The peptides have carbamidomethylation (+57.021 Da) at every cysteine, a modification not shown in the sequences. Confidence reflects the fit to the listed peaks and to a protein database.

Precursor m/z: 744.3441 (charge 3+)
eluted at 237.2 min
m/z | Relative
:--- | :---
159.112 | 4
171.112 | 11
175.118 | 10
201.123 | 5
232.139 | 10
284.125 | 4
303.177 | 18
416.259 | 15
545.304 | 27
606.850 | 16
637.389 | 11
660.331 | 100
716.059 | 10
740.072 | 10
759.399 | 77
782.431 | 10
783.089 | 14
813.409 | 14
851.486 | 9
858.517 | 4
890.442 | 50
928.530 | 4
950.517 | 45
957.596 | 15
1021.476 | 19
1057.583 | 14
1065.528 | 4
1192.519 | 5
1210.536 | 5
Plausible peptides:
1. GYGTLQSMAATEMMVDEIAGR (confidence 90%)
Chemical formula: C92H151N25O33S3; Monoisotopic mass: 2230.0068 Da; Precursor mass error: +1.6 ppm; Share of listed intensity explained: 62%; Bonds covered: 9 of 20; Protein's organism: Pseudomonas putida; Measured neutral mass: 2230.010 Da; Residues the ladder does not order: G1-E12
Fragment assignments: 175.118 is y1+ | 232.139 is y2+ | 303.177 is y3+ | 416.259 is y4+ | 545.304 is y5+ | 660.331 is y6+ | 759.399 is y7+ | 890.442 is y8+ | 1021.476 is y9+ | 1210.536 is b12+ | 1192.519 is b12-H2O+

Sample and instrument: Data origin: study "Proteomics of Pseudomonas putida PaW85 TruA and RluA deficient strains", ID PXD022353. Sample organism: Pseudomonas putida KT2440. Sample details: strain: PaW85 (KT2440 isogenic); material: whole cells; genotype: truA deletion; medium: M9 glucose + casamino acids; time: mid-log phase. Proteolysis was carried out with trypsin. Acquired on LTQ Orbitrap XL.